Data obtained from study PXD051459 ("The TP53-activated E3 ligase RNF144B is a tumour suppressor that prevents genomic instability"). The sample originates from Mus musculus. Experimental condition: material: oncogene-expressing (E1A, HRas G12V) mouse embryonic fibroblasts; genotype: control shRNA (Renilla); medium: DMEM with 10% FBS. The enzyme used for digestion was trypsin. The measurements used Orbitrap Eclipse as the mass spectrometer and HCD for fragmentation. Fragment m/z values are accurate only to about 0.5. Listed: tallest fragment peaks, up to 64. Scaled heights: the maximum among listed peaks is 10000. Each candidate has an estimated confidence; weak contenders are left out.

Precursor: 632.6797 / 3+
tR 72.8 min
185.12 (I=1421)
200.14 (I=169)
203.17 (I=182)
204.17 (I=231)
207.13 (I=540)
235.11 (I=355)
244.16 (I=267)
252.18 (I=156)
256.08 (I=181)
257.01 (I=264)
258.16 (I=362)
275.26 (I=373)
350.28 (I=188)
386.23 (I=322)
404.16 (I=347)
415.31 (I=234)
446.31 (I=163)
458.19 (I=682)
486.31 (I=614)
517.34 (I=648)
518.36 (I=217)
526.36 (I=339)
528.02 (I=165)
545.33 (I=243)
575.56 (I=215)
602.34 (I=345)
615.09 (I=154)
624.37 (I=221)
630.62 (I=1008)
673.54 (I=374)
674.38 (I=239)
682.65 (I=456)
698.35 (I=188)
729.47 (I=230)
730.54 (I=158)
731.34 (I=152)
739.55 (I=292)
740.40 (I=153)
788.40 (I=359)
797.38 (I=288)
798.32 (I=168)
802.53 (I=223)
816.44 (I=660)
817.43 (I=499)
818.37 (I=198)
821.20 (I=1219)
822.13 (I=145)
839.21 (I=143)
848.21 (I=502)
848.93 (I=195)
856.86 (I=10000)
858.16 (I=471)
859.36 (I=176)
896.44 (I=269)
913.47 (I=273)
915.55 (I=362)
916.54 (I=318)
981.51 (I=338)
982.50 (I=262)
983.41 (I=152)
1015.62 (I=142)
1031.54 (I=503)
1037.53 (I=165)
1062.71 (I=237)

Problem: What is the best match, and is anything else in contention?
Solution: {"AIAYNHPDVVSVILEQK": 0.99}

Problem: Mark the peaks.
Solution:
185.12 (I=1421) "b2+"
200.14 (I=169) "?"
203.17 (I=182) "?"
204.17 (I=231) "?"
207.13 (I=540) "?"
235.11 (I=355) "?"
244.16 (I=267) "?"
252.18 (I=156) "?"
256.08 (I=181) "?"
257.01 (I=264) "?"
258.16 (I=362) "y2-NH3+"
275.26 (I=373) "y2+"
350.28 (I=188) "?"
386.23 (I=322) "y3-H2O+"
404.16 (I=347) "y3+"
415.31 (I=234) "?"
446.31 (I=163) "?"
458.19 (I=682) "?"
486.31 (I=614) "?"
517.34 (I=648) "y4+"
518.36 (I=217) "y4+ isotope"
526.36 (I=339) "?"
528.02 (I=165) "?"
545.33 (I=243) "?"
575.56 (I=215) "?"
602.34 (I=345) "?"
615.09 (I=154) "?"
624.37 (I=221) "?"
630.62 (I=1008) "y5+"
673.54 (I=374) "?"
674.38 (I=239) "?"
682.65 (I=456) "?"
698.35 (I=188) "?"
729.47 (I=230) "y6+"
730.54 (I=158) "?"
731.34 (I=152) "?"
739.55 (I=292) "?"
740.40 (I=153) "?"
788.40 (I=359) "?"
797.38 (I=288) "?"
798.32 (I=168) "?"
802.53 (I=223) "?"
816.44 (I=660) "y7+"
817.43 (I=499) "?"
818.37 (I=198) "?"
821.20 (I=1219) "y14++"
822.13 (I=145) "?"
839.21 (I=143) "?"
848.21 (I=502) "?"
848.93 (I=195) "?"
856.86 (I=10000) "y15++"
858.16 (I=471) "?"
859.36 (I=176) "?"
896.44 (I=269) "?"
913.47 (I=273) "?"
915.55 (I=362) "y8+"
916.54 (I=318) "?"
981.51 (I=338) "b9+"
982.50 (I=262) "b9+ isotope"
983.41 (I=152) "?"
1015.62 (I=142) "?"
1031.54 (I=503) "?"
1037.53 (I=165) "?"
1062.71 (I=237) "?"

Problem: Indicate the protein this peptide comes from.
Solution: Rabankyrin-5 (Ankfy1, Q810B6), residues 550 to 566.

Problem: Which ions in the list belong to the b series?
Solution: b2 and b9.

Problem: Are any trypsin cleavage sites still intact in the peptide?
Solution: No, none.

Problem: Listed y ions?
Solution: y2, y3, y4, y5, y6, y7, y8, y14 and y15.